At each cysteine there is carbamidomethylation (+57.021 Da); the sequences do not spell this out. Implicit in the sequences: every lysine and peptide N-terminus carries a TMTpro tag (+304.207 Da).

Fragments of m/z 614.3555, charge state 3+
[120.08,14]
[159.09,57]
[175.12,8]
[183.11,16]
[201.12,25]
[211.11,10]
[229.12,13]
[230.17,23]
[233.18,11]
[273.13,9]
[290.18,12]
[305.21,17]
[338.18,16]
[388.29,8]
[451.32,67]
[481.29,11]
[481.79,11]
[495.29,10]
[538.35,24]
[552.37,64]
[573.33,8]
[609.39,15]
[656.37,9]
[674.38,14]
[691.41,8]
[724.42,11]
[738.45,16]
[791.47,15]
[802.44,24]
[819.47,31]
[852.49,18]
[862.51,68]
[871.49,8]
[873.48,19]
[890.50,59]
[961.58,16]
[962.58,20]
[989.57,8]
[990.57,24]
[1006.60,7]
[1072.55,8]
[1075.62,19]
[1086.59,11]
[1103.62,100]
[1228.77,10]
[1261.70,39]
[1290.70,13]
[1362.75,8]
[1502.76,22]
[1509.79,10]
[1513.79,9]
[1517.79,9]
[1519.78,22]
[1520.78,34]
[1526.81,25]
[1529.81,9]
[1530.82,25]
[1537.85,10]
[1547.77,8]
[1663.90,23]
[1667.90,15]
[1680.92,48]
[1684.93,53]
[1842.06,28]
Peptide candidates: {"RETQAVNWTK": "99%"}
Error: -0.3 ppm
Explained intensity: 47%
Cleavages seen: 7 of 9
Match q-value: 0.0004
Protein match: Titin (TTN, Q8WZ42)
Residues: 20454-20463
Taxon: Homo sapiens
Ions assigned: 451.32: y1, 552.37: y2, 738.45: y3, 852.49: y4, 691.41: b3, 819.47: b4, 890.50: b5, 989.57: b6, 495.29: b6++, 1103.62: b7, 573.33: b2-NH3, 674.38: b3-NH3, 802.44: b4-NH3, 873.48: b5-NH3, 1086.59: b7-NH3, 791.47: a4, 862.51: a5, 961.58: a6, 1075.62: a7, 159.09: imm. W, 305.21: whole tag

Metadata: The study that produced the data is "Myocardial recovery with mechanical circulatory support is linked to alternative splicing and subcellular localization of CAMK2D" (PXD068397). Sample species: Homo sapiens. Digest: trypsin. Source instrument: Q Exactive HF-X. Fragment m/z values are singly charged equivalents where a charge could be assigned, and as recorded otherwise.